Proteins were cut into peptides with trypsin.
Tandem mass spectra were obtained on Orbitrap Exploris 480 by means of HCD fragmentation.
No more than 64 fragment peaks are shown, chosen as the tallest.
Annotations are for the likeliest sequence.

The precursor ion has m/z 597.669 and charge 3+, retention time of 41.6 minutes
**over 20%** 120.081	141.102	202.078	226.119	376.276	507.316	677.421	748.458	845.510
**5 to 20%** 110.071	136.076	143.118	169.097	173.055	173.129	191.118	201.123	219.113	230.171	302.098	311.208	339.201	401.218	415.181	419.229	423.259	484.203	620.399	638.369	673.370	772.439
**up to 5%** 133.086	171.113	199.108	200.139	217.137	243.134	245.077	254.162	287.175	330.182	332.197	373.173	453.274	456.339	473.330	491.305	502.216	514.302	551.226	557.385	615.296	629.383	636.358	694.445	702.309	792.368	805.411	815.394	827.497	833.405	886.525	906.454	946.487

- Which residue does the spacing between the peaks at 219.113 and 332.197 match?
  The step is 113.084; leucine or isoleucine (L/I) has residue mass 113.084 and matches it.

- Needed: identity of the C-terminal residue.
  The residue is lysine (K).

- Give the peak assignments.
  376.276 y1; 507.316 y2; 254.162 y2^2+; 620.399 y3; 677.421 y4; 748.458 y5; 845.510 y6; 423.259 y6^2+; 219.113 b2; 332.197 b3; 419.229 b4; 833.405 b8; 946.487 b9; 401.218 b4-H2O; 514.302 b5-H2O; 815.394 b8-H2O; 191.118 a2; 805.411 a8; 141.102 PA-CO internal; 143.118 IG-CO internal; 169.097 PA internal; 171.113 IG internal; 173.055 GD internal; 173.129 IS-CO internal; 201.123 IS internal; 226.119 PAG internal; 243.134 EL internal; 245.077 DE internal; 302.098 GDE internal; 339.201 LPAG internal; 373.173 SIGD internal; 415.181 IGDE internal; 120.081 Imm-F; 230.171 tag ion

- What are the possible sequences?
  FAISIGDELPAGIMK[TMT6plex]
Match probability: 99%

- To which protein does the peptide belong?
  DNA-directed RNA polymerase subunit beta (rpoB, A0A1Z3W4T4, Chryseobacterium indologenes), residues 1020 to 1034; the same sequence is also encoded elsewhere (other genes: 1).

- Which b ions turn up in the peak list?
  b2, b3, b4, b8 and b9.

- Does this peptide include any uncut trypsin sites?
  The peptide contains none.